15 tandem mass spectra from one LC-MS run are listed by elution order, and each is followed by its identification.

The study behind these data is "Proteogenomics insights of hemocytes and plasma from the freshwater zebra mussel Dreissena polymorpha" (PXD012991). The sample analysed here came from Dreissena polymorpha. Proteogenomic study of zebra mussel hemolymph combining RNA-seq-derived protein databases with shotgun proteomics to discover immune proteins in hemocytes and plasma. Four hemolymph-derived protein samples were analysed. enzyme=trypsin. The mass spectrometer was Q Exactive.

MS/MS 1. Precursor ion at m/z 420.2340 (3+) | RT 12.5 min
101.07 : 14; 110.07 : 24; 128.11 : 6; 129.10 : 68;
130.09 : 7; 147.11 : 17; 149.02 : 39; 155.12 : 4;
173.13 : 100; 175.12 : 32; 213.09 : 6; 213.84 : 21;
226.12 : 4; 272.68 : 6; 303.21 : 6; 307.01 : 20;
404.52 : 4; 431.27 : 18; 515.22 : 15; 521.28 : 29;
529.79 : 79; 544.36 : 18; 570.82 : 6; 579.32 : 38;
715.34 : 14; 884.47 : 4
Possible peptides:
- TVNREDLQKR | confident, 99%
Intensity explained: 62% | Source protein: Uncharacterized protein (DPMN_101636, A0A9D4RA92) | Species: Dreissena polymorpha | Residues whose order the peaks leave open: N3-D6
Marked peaks:
175.12: y1
303.21: y2
431.27: y3
544.36: y4
272.68: y4^2+
529.79: y8^2+
579.32: y9^2+
715.34: b6
521.28: y8-17^2+
173.13: a2
515.22: internal NRED
101.07: imm Q

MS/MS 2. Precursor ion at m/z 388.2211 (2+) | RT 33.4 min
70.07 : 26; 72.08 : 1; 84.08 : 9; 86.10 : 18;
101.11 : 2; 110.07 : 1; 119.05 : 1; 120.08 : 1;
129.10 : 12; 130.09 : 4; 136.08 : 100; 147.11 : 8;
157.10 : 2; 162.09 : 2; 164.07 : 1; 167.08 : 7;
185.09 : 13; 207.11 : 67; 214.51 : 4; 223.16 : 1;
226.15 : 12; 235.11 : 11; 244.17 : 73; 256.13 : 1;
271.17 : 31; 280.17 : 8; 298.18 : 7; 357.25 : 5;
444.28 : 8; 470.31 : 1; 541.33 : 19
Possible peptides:
- YAPSIPK | confident, 99%
Intensity explained: 95% | Residues whose order the peaks leave open: Y1-A2
Marked peaks:
147.11: y1
244.17: y2
357.25: y3
444.28: y4
541.33: y5
271.17: y5^2+
235.11: b2
129.10: y1-18
130.09: y1-17
226.15: y2-18
298.18: y6-17^2+
207.11: a2
157.10: internal PS-28
167.08: internal PS-18
185.09: internal PS
256.13: internal APS
70.07: imm P
84.08: imm K-17
86.10: imm L/I
101.11: imm K
136.08: imm Y

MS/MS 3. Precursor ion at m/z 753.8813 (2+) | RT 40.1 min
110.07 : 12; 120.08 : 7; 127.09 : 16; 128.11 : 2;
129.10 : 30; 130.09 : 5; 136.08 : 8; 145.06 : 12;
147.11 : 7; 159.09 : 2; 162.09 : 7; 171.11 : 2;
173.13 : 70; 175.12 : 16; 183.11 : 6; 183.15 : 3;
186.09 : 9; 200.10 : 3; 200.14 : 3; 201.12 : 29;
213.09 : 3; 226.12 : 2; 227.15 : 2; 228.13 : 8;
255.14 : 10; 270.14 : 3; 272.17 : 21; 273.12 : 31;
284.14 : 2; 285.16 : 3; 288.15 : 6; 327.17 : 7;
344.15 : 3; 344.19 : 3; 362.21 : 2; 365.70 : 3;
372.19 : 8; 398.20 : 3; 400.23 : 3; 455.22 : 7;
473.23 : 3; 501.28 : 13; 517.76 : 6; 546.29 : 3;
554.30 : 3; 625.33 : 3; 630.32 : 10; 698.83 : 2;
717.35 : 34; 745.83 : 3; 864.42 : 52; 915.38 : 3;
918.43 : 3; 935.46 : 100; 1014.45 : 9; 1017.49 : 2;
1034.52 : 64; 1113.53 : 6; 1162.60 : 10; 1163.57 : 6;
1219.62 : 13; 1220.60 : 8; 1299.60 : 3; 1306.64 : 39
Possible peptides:
- TVSGQVAFSETQPR | confident, 99%
Intensity explained: 80% | Residues whose order the peaks leave open: T1-V2
Marked peaks:
175.12: y1
272.17: y2
400.23: y3
501.28: y4
630.32: y5
717.35: y6
864.42: y7
935.46: y8
1034.52: y9
517.76: y9^2+
1162.60: y10
1219.62: y11
1306.64: y12
201.12: b2
288.15: b3
473.23: b5
255.14: y2-17
918.43: y8-17
1017.49: y9-17
183.11: b2-18
270.14: b3-18
327.17: b4-18
455.22: b5-18
554.30: b6-18
625.33: b7-18
173.13: a2
145.06: internal SG
171.11: internal VA
186.09: internal GQ
200.14: internal QV-28
226.12: internal QP
228.13: internal QV
273.12: internal SGQ
285.16: internal GQV
372.19: internal VSGQ
120.08: imm F

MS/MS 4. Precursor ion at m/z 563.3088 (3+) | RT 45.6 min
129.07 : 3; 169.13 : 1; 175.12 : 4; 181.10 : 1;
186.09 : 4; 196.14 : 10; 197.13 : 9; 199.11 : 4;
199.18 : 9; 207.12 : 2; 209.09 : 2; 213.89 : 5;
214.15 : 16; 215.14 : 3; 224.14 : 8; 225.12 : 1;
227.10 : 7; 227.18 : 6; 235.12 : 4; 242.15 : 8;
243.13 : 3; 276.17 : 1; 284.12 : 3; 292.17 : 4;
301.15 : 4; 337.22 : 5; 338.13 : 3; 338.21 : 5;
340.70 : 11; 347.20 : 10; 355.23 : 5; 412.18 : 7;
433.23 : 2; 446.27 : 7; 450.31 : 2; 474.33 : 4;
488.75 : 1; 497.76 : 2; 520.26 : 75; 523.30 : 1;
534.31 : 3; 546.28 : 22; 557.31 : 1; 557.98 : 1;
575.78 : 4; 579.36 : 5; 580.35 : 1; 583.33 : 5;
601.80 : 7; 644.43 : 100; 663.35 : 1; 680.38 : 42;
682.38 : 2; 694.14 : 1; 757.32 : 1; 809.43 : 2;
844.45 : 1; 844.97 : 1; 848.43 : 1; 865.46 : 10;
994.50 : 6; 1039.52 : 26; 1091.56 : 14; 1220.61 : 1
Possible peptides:
- QLLIEPEGQPHVATR | confident, 99%
Intensity explained: 50% | Residues whose order the peaks leave open: Q1-L2, G8-Q9
Marked peaks:
175.12: y1
276.17: y2
347.20: y3
446.27: y4
583.33: y5
292.17: y5^2+
680.38: y6
340.70: y6^2+
865.46: y8
433.23: y8^2+
994.50: y9
497.76: y9^2+
1091.56: y10
546.28: y10^2+
1220.61: y11
242.15: b2
355.23: b3
663.35: y6-17
848.43: y8-17
488.75: y9-18^2+
601.80: y11-18^2+
224.14: b2-18
225.12: b2-17
337.22: b3-18
338.21: b3-17
450.31: b4-18
579.36: b5-18
214.15: a2
557.31: p-18^3+
186.09: internal GQ
199.11: internal EP-28
199.18: internal LL-28
207.12: internal PH-28
209.09: internal EP-18
215.14: internal IE-28
227.10: internal EP
227.18: internal LL
235.12: internal PH
243.13: internal IE
284.12: internal PEG
412.18: internal PEGQ

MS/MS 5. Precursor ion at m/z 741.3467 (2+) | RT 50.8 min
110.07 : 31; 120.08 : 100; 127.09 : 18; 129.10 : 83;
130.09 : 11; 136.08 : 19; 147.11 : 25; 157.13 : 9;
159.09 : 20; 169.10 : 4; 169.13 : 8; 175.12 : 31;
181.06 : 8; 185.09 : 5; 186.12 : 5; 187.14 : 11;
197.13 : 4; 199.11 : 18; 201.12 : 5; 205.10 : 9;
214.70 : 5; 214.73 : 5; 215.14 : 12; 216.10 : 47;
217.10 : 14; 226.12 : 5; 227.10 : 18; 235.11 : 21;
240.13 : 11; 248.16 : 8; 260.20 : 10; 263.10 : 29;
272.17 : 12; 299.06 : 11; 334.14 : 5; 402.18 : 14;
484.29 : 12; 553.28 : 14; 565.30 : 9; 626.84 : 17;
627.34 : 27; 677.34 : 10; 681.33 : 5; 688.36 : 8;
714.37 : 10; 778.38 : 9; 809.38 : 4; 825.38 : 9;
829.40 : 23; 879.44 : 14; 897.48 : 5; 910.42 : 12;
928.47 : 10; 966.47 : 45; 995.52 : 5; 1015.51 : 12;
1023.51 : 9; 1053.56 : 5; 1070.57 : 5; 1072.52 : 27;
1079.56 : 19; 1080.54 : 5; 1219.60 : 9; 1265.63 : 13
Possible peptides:
- FDFGSVDTEHVTK | confident, 99%
Intensity explained: 41% | Source protein: Vitellogenin domain-containing protein (DPMN_192633, A0A9D4BFA6) | Species: Dreissena polymorpha | Residues whose order the peaks leave open: F1-D2, T8-E9, H10-V11
Marked peaks:
147.11: y1
248.16: y2
484.29: y4
714.37: y6
829.40: y7
928.47: y8
1015.51: y9
1072.52: y10
1219.60: y11
263.10: b2
129.10: y1-18
130.09: y1-17
235.11: a2
110.07: imm H
120.08: imm F

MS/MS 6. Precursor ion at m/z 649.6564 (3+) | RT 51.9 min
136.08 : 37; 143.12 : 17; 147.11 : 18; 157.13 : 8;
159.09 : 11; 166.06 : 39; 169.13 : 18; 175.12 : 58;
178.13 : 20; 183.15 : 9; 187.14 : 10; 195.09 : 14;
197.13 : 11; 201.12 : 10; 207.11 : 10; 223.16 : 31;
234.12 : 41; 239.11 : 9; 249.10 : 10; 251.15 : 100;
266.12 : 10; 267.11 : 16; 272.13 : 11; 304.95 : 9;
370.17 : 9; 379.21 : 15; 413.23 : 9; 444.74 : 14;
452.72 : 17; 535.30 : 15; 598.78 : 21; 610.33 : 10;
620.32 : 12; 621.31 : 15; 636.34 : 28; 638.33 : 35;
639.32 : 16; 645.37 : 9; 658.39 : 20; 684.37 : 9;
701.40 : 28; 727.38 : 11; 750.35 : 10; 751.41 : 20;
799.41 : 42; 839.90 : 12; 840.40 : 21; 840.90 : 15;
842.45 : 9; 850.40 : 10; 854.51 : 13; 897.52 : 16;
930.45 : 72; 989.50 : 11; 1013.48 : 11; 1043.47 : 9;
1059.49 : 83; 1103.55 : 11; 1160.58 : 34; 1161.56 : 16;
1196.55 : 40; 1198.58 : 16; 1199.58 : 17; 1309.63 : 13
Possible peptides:
- LHQSTALHEMYTFVNR | confident, 99%
Intensity explained: 55% | Source protein: Sema domain-containing protein (DPMN_017319, A0A9D4S779) | Species: Dreissena polymorpha | Residues whose order the peaks leave open: L1-H2, S4-A6, F13-N15
Marked peaks:
175.12: y1
535.30: y4
636.34: y5
799.41: y6
930.45: y7
1059.49: y8
1196.55: y9
598.78: y9^2+
1309.63: y10
251.15: b2
379.21: b3
638.33: b6
751.41: b7
444.74: b8^2+
272.13: y2-17
839.90: y14-18^2+
620.32: b6-18
223.16: a2
610.33: a6
239.11: internal HE-28
249.10: internal HE-18
266.12: internal HQ
267.11: internal HE
136.08: imm Y
840.40: y14-18^2+ M+1

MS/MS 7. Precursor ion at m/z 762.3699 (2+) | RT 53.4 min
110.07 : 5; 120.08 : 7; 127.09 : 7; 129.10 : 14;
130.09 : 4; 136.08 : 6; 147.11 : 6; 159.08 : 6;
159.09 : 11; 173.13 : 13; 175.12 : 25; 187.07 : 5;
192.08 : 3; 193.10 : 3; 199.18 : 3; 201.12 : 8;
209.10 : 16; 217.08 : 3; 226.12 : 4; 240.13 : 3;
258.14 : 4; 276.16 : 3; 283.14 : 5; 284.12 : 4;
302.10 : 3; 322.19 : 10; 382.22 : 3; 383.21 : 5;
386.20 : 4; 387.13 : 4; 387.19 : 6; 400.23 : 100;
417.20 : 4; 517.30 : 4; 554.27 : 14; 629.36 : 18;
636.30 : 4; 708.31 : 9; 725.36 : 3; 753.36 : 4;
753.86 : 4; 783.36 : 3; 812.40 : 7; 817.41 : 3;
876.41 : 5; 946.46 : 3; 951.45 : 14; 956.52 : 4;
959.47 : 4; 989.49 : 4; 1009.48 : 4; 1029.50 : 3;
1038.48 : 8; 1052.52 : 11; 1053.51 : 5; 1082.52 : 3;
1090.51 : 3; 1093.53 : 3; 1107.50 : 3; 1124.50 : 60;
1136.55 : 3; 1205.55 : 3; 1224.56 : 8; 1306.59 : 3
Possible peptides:
- SLTDMFSARDPQR | fairly confident, 90%
Intensity explained: 54% | Source protein: EF-hand domain-containing protein (DPMN_069916, A0A9D4BVA5) | Species: Dreissena polymorpha | Residues whose order the peaks leave open: S1-L2, T3-D4, M5-R9, P11-Q12
Marked peaks:
175.12: y1
400.23: y3
554.27: y9^2+
201.12: b2
417.20: b4
1009.48: b9
1124.50: b10
382.22: y3-18
383.21: y3-17
725.36: y6-17
812.40: y7-17
959.47: y8-17
1090.51: y9-17
1205.55: y10-17
1306.59: y11-17
173.13: a2
753.36: p-18^2+
753.86: p-17^2+
159.08: internal SA
217.08: internal TD
226.12: internal PQ
120.08: imm F

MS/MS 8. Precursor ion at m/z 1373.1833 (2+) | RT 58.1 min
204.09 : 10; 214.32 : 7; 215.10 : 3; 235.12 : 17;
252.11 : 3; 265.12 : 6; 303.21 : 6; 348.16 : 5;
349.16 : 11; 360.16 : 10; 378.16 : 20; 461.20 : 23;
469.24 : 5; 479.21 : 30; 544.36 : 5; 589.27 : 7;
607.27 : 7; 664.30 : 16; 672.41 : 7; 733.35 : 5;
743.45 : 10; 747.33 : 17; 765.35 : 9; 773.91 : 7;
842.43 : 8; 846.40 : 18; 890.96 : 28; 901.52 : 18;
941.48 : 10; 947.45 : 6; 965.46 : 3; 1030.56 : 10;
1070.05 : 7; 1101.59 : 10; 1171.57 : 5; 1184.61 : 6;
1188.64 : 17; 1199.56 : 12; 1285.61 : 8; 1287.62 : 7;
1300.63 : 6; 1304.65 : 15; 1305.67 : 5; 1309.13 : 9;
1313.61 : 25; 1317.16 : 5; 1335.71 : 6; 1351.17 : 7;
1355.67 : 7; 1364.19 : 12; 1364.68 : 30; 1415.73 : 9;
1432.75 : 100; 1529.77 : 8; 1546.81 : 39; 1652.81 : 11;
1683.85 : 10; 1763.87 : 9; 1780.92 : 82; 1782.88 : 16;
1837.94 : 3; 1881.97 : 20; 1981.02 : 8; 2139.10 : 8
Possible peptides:
- (ac)-ATYTQGTVTPHNPFSAESAAQQLRK | confident, 99%
Intensity explained: 86% | Source protein: Annexin (DPMN_055249, A0A9D4HQH4) | Species: Dreissena polymorpha | Residues whose order the peaks leave open: A1-T2, S18-A19, Q22-L23, R24-K25
Marked peaks:
303.21: y2
544.36: y4
672.41: y5
743.45: y6
901.52: y8
1030.56: y9
1101.59: y10
1188.64: y11
1335.71: y12
1432.75: y13
1546.81: y14
773.91: y14^2+
1683.85: y15
842.43: y15^2+
1780.92: y16
890.96: y16^2+
1881.97: y17
941.48: y17^2+
1981.02: y18
2139.10: y20
1070.05: y20^2+
1184.61: y22^2+
215.10: b2
378.16: b3
479.21: b4
607.27: b5
664.30: b6
765.35: b7
965.46: b9
1199.56: b11
1313.61: b12
1415.73: y13-17
1529.77: y14-17
1763.87: y16-17
360.16: b3-18
461.20: b4-18
589.27: b5-18
747.33: b7-18
846.40: b8-18
947.45: b9-18
1171.57: a11
1285.61: a12
1364.19: p-18^2+
1364.68: p-17^2+
235.12: internal PH
252.11: internal HN
265.12: internal TY
349.16: internal PHN

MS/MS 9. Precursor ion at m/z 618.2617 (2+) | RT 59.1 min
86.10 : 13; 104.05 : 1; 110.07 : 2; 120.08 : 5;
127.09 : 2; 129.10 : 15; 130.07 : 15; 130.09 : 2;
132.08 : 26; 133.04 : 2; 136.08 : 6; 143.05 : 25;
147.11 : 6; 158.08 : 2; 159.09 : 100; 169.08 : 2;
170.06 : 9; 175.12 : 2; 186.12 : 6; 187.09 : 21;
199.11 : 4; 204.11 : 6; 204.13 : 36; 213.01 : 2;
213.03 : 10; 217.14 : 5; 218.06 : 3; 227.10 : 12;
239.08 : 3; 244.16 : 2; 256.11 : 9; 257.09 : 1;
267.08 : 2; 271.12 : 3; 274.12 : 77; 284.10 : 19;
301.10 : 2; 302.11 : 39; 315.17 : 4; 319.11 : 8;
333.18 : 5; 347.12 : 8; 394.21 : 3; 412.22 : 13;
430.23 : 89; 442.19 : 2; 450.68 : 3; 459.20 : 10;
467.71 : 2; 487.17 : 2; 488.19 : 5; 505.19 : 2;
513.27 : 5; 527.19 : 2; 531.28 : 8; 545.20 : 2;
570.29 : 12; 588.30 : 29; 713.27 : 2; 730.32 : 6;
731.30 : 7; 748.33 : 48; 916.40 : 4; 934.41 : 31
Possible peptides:
- DWWC(cam)GTPEGK | confident, 99%
Intensity explained: 73% | Residues whose order the peaks leave open: D1-W2
Marked peaks:
147.11: y1
204.13: y2
333.18: y3
430.23: y4
531.28: y5
588.30: y6
748.33: y7
934.41: y8
467.71: y8^2+
302.11: b2
129.10: y1-18
130.09: y1-17
186.12: y2-18
315.17: y3-18
412.22: y4-18
513.27: y5-18
570.29: y6-18
730.32: y7-18
731.30: y7-17
916.40: y8-18
459.20: y8-17^2+
274.12: a2
199.11: internal TP
218.06: internal C(cam)G
227.10: internal PE
347.12: internal WC(cam)
505.19: internal WC(cam)GT
133.04: imm C(cam)
159.09: imm W

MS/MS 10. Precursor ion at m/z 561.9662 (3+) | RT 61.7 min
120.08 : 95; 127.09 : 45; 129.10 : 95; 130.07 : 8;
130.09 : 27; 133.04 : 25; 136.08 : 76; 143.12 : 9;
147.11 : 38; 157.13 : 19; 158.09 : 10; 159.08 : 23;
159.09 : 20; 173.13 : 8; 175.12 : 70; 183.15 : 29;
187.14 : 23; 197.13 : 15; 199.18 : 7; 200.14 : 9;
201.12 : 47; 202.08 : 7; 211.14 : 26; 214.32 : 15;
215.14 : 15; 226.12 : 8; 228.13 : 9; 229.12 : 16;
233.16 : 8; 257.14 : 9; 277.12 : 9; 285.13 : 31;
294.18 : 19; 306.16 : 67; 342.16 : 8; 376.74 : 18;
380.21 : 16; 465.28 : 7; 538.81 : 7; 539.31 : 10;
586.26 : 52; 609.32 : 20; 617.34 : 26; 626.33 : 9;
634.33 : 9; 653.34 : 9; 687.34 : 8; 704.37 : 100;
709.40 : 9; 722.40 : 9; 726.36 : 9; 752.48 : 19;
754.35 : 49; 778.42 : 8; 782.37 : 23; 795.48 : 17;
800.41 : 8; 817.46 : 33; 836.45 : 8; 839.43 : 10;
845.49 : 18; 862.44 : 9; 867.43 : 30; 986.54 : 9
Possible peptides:
- HLDYGPALISNLQSR | confident, 99%
Intensity explained: 31% | Source protein: Uncharacterized protein (DPMN_087769, A0A9D4QWG8) | Species: Dreissena polymorpha | Residues whose order the peaks leave open: H1-G5, N11-S14
Marked peaks:
175.12: y1
617.34: y5
704.37: y6
817.46: y7
586.26: b5
342.16: b6^2+
754.35: b7
867.43: b8
158.09: y1-17
687.34: y6-17
226.12: internal GPA
136.08: imm Y

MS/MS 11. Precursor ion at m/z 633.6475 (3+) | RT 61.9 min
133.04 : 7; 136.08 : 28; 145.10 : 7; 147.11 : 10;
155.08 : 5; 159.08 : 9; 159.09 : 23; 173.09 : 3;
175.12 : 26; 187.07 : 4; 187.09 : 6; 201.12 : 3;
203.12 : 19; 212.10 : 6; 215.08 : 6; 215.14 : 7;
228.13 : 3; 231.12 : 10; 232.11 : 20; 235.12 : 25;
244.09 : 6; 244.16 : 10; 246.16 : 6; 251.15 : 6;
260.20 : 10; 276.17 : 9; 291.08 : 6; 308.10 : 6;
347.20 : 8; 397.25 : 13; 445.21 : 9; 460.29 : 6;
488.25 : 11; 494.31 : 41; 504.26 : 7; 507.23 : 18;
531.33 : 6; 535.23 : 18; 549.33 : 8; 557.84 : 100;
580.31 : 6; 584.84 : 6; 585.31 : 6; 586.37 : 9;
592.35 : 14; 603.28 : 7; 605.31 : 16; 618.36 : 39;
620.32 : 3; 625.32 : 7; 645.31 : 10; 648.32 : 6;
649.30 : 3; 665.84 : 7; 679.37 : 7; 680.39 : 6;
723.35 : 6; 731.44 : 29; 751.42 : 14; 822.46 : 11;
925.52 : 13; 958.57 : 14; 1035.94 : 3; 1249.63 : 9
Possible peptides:
- YGPSLMPGGSEAAWPHIK with an M+1 precursor | fairly confident, 90%
Intensity explained: 23% | Residues whose order the peaks leave open: Y1-M6, P7-E11
Marked peaks:
147.11: y1
260.20: y2
397.25: y3
494.31: y4
680.39: y5
751.42: y6
822.46: y7
1249.63: y12
625.32: y12^2+
649.30: b6
212.10: internal PGG
136.08: imm Y
159.09: imm W

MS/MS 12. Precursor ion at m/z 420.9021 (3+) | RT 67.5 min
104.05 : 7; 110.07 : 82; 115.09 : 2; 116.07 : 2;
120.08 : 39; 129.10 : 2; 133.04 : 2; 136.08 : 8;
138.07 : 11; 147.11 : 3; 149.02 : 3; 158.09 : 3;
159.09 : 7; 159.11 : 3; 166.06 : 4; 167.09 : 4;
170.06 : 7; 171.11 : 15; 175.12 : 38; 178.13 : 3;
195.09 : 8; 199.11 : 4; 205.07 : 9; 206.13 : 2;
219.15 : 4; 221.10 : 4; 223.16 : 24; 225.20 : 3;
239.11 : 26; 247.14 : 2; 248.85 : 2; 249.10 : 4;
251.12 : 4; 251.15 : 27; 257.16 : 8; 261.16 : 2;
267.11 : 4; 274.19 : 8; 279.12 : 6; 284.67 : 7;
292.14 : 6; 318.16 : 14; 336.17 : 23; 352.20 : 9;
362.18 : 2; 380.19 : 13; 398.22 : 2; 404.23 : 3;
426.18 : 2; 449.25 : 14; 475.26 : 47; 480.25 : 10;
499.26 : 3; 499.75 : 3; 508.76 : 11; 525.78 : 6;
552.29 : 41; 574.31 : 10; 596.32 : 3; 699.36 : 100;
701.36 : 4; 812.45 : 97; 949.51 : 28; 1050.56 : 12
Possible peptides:
- IPTHLFMFVR | confident, 99%
Intensity explained: 83% | Source protein: TROVE domain-containing protein (DPMN_110371, A0A9D4KCI8) | Species: Dreissena polymorpha | Residues whose order the peaks leave open: M7-F8
Marked peaks:
175.12: y1
274.19: y2
552.29: y4
699.36: y5
812.45: y6
949.51: y7
475.26: y7^2+
1050.56: y8
525.78: y8^2+
574.31: y9^2+
449.25: b4
158.09: y1-17
257.16: y2-17
404.23: y3-17
398.22: y6-17^2+
171.11: internal PT-28
199.11: internal PT
219.15: internal FV-28
221.10: internal TH-18
223.16: internal HL-28
239.11: internal TH
247.14: internal FV
251.12: internal FM-28
251.15: internal HL
261.16: internal LF
279.12: internal FM
318.16: internal PTH-18
336.17: internal PTH
352.20: internal THL
426.18: internal FMF
596.32: internal PTHLF
104.05: imm M
110.07: imm H
120.08: imm F

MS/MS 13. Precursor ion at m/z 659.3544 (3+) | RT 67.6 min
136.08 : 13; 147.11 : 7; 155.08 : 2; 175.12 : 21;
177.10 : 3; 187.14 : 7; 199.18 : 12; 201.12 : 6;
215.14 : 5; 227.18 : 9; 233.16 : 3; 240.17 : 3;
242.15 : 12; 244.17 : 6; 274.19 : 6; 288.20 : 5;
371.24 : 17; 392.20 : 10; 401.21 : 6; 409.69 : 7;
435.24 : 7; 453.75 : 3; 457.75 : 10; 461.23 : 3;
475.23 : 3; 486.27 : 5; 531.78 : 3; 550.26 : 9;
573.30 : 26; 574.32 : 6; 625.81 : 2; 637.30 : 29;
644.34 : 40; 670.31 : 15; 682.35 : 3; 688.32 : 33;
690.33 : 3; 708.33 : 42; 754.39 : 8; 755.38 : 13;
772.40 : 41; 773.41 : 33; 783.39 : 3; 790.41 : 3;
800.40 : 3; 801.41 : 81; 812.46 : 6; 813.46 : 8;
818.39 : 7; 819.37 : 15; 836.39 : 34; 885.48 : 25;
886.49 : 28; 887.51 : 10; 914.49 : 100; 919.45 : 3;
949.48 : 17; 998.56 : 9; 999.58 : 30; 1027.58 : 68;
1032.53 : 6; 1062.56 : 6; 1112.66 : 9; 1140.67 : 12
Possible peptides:
- RVEESSILLLQASDM(ox)LR | confident, 99%
Intensity explained: 83% | Source protein: Vinculin (DPMN_012852, A0A9D4N7T8) | Species: Dreissena polymorpha | Residues whose order the peaks leave open: R1-S6
Marked peaks:
175.12: y1
288.20: y2
435.24: y3
550.26: y4
637.30: y5
708.33: y6
836.39: y7
949.48: y8
1062.56: y9
688.32: b6
801.41: b7
401.21: b7^2+
914.49: b8
457.75: b8^2+
1027.58: b9
1140.67: b10
371.24: y3-64
486.27: y4-64
573.30: y5-64
644.34: y6-64
690.33: y6-18
772.40: y7-64
818.39: y7-18
819.37: y7-17
409.69: y7-18^2+
885.48: y8-64
998.56: y9-64
670.31: b6-18
783.39: b7-18
392.20: b7-18^2+
773.41: a7
999.58: a9
1112.66: a10
199.18: internal IL-28
201.12: internal SI
227.18: internal IL
242.15: internal LQ

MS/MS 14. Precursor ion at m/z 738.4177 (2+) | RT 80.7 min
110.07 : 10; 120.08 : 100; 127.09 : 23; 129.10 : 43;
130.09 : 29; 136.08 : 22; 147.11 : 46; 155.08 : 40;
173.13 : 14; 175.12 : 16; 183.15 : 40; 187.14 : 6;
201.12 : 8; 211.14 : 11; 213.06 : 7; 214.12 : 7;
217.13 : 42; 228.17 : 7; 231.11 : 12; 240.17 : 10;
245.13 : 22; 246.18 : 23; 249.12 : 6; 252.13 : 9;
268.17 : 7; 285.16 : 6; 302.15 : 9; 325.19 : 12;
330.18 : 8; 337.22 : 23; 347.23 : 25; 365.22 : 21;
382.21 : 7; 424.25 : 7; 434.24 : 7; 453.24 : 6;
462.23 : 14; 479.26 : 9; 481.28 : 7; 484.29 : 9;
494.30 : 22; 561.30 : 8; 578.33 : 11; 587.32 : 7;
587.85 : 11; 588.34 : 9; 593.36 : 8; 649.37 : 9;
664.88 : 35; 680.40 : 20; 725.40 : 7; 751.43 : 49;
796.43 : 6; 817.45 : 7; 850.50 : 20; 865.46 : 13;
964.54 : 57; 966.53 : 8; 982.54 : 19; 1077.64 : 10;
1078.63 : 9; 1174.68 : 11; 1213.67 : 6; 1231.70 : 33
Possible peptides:
- FPGPINVASVFTVK | confident, 99%
Intensity explained: 82% | Source protein: MD-2-related lipid-recognition domain-containing protein (DPMN_188865, A0A9D4DSZ5) | Species: Dreissena polymorpha | Residues whose order the peaks leave open: none
Marked peaks:
147.11: y1
246.18: y2
347.23: y3
494.30: y4
593.36: y5
680.40: y6
751.43: y7
850.50: y8
964.54: y9
1077.64: y10
1174.68: y11
587.85: y11^2+
1231.70: y12
664.88: y13^2+
245.13: b2
302.15: b3
725.40: b7
796.43: b8
982.54: b10
129.10: y1-18
130.09: y1-17
228.17: y2-18
865.46: b9-18
217.13: a2
127.09: internal PG-28
155.08: internal PG
173.13: internal TV-28
183.15: internal PI-28
201.12: internal TV
211.14: internal PI
214.12: internal NV
231.11: internal FT-18
249.12: internal FT
252.13: internal PGP
268.17: internal GPI
285.16: internal NVA
325.19: internal PIN
365.22: internal PGPI
382.21: internal GPIN
424.25: internal PINV
479.26: internal PGPIN
578.33: internal PGPINV
120.08: imm F

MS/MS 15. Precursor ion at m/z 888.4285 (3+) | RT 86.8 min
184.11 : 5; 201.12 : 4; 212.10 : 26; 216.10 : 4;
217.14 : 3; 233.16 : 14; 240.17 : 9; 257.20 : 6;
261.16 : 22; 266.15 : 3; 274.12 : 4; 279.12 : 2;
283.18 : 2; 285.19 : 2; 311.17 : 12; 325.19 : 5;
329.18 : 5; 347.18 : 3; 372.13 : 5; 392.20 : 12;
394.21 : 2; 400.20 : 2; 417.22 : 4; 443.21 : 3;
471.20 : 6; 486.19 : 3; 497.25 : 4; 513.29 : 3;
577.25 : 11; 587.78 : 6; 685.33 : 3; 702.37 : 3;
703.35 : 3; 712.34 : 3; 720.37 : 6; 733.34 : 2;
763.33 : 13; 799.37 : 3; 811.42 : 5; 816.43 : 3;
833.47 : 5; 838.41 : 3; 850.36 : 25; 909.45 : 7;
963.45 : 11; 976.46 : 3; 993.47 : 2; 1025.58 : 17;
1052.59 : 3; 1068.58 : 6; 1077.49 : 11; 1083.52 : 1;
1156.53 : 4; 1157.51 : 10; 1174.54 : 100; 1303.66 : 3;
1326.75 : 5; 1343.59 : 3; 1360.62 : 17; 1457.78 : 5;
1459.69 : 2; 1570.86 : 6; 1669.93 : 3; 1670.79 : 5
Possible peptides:
- IFMITNLC(cam)PNVWPNLSWC(cam)NQR | confident, 99%
Intensity explained: 76% | Source protein: Cellulase (DPMN_050895, A0A9D4HNF6) | Species: Dreissena polymorpha | Residues whose order the peaks leave open: I1-F2, I4-N6, L7-C8, P9-N10, N19-R21
Marked peaks:
417.22: y3
577.25: y4
763.33: y5
850.36: y6
963.45: y7
1077.49: y8
1174.54: y9
587.78: y9^2+
1360.62: y10
1459.69: y11
1670.79: y13
261.16: b2
392.20: b3
720.37: b6
1303.66: b11
400.20: y3-17
1156.53: y9-18
1157.51: y9-17
1343.59: y10-17
702.37: b6-18
703.35: b6-17
816.43: b7-17
976.46: b8-17
233.16: a2
184.11: internal PN-28
201.12: internal LS
212.10: internal PN
216.10: internal TN
274.12: internal LC(cam)
279.12: internal FM
311.17: internal PNV
325.19: internal PNL
329.18: internal ITN
372.13: internal C(cam)PN
471.20: internal C(cam)PNV
497.25: internal PNVW